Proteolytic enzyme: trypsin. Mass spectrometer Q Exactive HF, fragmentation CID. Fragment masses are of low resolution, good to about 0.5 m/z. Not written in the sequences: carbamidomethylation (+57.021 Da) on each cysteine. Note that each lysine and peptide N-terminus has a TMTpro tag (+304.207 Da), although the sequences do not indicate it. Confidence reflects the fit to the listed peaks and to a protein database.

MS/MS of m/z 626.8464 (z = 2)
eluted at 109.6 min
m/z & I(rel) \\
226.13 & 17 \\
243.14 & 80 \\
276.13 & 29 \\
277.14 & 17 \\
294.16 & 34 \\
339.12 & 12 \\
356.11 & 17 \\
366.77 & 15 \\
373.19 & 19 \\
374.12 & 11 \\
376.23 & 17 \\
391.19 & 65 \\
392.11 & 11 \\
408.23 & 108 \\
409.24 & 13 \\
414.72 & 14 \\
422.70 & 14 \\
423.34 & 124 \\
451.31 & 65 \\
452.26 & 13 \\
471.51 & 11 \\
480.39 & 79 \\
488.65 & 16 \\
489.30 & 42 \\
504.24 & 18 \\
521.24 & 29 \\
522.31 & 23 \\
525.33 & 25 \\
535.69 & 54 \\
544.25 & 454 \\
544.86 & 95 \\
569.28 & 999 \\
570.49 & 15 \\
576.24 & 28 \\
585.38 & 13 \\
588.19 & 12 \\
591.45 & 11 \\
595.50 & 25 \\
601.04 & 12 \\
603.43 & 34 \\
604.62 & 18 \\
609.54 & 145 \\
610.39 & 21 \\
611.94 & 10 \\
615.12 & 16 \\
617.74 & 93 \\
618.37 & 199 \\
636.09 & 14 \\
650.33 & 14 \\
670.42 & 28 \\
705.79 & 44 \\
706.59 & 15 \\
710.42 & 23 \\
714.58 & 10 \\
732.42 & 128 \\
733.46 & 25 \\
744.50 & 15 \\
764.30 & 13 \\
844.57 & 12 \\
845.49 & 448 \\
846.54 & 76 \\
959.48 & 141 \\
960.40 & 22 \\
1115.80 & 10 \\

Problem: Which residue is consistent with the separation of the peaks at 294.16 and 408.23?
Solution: The interval measures 114.07 and matches asparagine (N), residue mass 114.04.

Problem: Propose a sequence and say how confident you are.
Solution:
  ALNEINQF [very strong, 99%]

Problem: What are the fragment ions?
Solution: y2 (294.16) | y3 (408.23) | y4 (521.24) | b2 (489.30) | b3 (603.43) | b4 (732.42) | b5 (845.49) | b6 (959.48) | y2-H2O (276.13) | y3-NH3 (391.19) | precursor-H2O++ (617.74) | y3-NH3 isotope (392.11) | y3 isotope (409.24) | b3 isotope (604.62) | b4 isotope (733.46) | b5 isotope (846.54) | b6 isotope (960.40)

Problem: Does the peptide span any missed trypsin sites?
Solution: The peptide contains none.

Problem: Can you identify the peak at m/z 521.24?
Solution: Peak at m/z 521.24, assigned y4: the last 4 residues (INQF), charge 1+.

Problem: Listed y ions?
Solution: y2, y3 and y4.

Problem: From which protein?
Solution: Alpha-S2-casein (CSN1S2, P02663, Bos taurus), residues 96 to 103.